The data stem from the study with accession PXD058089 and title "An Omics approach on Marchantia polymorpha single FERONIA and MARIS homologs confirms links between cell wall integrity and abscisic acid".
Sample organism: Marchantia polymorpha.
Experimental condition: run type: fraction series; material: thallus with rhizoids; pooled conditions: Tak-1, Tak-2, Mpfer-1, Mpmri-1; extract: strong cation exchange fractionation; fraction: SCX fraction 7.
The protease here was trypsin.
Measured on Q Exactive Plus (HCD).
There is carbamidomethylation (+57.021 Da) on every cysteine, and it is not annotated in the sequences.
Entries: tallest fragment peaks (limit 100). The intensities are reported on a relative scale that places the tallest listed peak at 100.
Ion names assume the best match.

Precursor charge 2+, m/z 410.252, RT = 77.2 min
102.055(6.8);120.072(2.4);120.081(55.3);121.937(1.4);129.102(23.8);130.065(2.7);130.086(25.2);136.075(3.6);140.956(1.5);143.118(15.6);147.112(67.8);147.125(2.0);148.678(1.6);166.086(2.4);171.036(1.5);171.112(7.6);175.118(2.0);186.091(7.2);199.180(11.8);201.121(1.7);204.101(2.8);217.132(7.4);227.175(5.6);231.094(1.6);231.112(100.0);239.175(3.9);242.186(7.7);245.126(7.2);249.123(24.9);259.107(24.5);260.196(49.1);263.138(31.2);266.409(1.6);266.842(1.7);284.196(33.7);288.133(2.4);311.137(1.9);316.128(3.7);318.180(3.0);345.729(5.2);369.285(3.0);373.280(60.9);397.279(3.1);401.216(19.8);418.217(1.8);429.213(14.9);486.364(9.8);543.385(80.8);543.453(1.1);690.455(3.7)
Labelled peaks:
| m/z | ion |
|---|---|
| 543.385 | y5 |
| 147.112 | y1 |
| 373.280 | y3 |
| 120.081 | F immonium |
| 260.196 | y2 |
| 284.196 | int GLL |
| 130.086 | y1-NH3 |
| 249.123 | a2 |
| 259.107 | b2-H2O |
| 129.102 | y1-H2O |
| 143.118 | int GL-CO |
| 429.213 | b4-H2O |
| 199.180 | int LL-CO |
| 486.364 | y4 |
| 242.186 | y2-H2O |
| 171.112 | int GL |
| 102.055 | a1 |
| 227.175 | int LL |
| 345.729 | y6^2 |
| 316.128 | b3-H2O |
| 690.455 | y6 |
| 397.279 | int GLLL |
| 318.180 | int FGL |
Possible identities:
1) EFGLLLK	0.99
Modified residues: none; Chemical formula: C40H66N8O10; Cleavages seen: 6 of 6; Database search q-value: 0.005; Source protein: Protein kinase domain-containing protein (AXG93_2121s1100, A0A176WBB7); Location: 514-520; Order not fixed by the main ion series: none